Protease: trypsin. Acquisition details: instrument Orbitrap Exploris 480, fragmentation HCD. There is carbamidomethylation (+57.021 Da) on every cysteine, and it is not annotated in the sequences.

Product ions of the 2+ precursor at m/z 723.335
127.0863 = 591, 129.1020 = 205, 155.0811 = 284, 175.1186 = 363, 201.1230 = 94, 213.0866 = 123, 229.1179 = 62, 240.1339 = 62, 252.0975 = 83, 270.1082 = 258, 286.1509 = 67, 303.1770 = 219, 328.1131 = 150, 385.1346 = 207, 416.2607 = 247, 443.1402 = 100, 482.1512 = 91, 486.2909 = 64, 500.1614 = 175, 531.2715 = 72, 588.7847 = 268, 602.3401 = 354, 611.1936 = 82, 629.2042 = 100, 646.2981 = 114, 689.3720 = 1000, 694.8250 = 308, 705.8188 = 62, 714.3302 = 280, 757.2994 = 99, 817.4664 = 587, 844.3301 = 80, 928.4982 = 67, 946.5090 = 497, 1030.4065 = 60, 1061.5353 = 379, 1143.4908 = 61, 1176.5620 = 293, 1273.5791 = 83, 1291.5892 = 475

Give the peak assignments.
y1+ +R (175.1186), y2+ +Q (303.1770), y3+ +L (416.2607), y4+ +W (602.3401), y5+ +S (689.3720), y6+ +K (817.4664), y7+ +E (946.5090), y8+ +D (1061.5353), y8++ (531.2715), y9+ +D (1176.5620), y9++ (588.7847), y10+ +D (1291.5892), y10++ (646.2981), y11++ +P (694.8250), b2+ +GP (155.0811), b3+ +D (270.1082), b4+ +D (385.1346), b5+ +D (500.1614), b6+ +E (629.2042), b7+ +K (757.2994), b8+ +S (844.3301), b9+ +W (1030.4065), b10+ +L (1143.4908), y2-NH3+ (286.1509), y7-H2O+ (928.4982), y10-H2O+ (1273.5791), b3-H2O+ (252.0975), b5-H2O+ (482.1512), b6-H2O+ (611.1936), a2+ (127.0863), precursor-H2O++ (714.3302), internal PD (213.0866), internal PDD (328.1131), internal PDDD (443.1402)

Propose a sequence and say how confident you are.
1. GPDDDEKSWLQR - 99%

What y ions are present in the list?
y1, y2, y3, y4, y5, y6, y7, y8, y9, y10 and y11.

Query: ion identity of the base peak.
mz=689.3720; ion=y5+; description=the last 5 residues (SWLQR), charge 1+

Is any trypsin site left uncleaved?
The chain stayed uncut after K7, which makes 1.

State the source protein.
Sucrose-binding protein (SBP, Q04672, Glycine max), residues 332 to 343; the same sequence is also encoded elsewhere (other genes: 1).